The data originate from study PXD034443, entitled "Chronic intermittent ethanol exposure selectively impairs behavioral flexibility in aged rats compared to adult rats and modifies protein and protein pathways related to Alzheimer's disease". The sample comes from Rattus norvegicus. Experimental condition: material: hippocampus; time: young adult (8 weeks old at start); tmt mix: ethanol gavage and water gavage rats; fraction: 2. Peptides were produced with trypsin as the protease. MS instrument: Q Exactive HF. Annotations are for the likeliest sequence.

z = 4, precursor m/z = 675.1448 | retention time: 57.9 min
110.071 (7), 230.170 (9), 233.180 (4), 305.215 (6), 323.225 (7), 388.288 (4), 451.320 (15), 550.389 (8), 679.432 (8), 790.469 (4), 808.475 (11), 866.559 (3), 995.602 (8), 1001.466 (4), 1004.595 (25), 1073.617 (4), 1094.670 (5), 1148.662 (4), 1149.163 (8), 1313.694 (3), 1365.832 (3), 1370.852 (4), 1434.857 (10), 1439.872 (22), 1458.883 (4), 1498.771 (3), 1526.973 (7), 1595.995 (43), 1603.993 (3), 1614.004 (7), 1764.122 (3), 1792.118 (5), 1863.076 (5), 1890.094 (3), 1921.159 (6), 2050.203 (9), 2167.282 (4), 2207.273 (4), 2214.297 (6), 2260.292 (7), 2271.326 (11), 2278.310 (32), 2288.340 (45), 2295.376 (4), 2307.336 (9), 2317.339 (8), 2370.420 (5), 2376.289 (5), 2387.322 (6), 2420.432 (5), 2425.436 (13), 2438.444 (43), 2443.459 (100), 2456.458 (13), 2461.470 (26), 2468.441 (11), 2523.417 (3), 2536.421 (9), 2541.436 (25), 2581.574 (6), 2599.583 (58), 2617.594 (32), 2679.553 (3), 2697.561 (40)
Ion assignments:
1596.00  b6-H3PO4
2697.56  parent
1004.60  y6
451.32  y1
808.48  y4
2050.20  b10-H3PO4
550.39  y2
995.60  b3
679.43  y3
1526.97  b5
1921.16  b9-H3PO4
305.22  tag ion
1792.12  b8-H3PO4
1094.67  b4
1863.08  y11-H3PO4
790.47  y4-H2O
1073.62  y7-H3PO4
866.56  b2
1890.09  b8
Call: [+304.2071]-K[+304.2071]EEVK[+304.2071]S[+79.9663]PVEEVK[+304.2071] - 99%
PTMs: a TMTpro tag on the N-terminus, a TMTpro tag on K1, a TMTpro tag on K5, phosphorylation on S6 and a TMTpro tag on K12; Monoisotopic mass: 2696.5508 Da; Error: -0.3 ppm; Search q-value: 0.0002; Protein: Neurofilament heavy polypeptide (Nefh, P16884); Position in protein: 875-886